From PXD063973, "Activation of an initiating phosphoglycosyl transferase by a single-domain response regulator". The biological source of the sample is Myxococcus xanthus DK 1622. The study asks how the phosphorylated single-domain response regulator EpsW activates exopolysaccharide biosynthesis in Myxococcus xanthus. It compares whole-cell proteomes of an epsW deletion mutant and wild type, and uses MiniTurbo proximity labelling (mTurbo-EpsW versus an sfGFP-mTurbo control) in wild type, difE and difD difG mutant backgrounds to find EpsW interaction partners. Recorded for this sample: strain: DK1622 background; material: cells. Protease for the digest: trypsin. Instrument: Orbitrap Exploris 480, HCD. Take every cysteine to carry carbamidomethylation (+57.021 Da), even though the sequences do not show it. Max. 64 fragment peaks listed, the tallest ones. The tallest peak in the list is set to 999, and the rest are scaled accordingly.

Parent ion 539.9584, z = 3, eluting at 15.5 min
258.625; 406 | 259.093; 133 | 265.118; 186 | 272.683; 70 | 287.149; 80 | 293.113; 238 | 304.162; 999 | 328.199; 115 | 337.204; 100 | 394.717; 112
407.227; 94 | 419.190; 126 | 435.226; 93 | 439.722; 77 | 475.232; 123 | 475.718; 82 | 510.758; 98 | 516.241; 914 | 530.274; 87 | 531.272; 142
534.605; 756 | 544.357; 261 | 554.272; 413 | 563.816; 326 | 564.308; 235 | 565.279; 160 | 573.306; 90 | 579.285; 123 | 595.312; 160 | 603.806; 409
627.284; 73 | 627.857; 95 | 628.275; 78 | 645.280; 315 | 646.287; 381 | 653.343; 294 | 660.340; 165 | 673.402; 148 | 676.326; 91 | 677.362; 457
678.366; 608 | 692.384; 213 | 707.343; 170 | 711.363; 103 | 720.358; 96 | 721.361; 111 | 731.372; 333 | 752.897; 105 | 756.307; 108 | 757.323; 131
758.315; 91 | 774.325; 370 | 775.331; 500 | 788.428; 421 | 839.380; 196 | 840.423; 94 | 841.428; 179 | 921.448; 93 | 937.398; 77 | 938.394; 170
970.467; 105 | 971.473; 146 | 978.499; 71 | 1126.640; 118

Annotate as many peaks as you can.
y5 544.357, y5^2 272.683, y6 +E 673.402, y6^2 337.204, y7 +D 788.428, y7^2 394.717, y11^2 563.816, y12^2 +K 627.857, y13^2 +E 692.384, b6 660.340, b7 +A 731.372, y6-18^2 328.199

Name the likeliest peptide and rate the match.
SFEKPAAVDEGLRAK 99%
Further peaks fit a co-eluting peptide: NKYTGLYEEPDER (3+), giving y2 304.162, y3 419.190, y4 516.241, b6 677.362, y6 774.325, b7 840.423, y7 937.398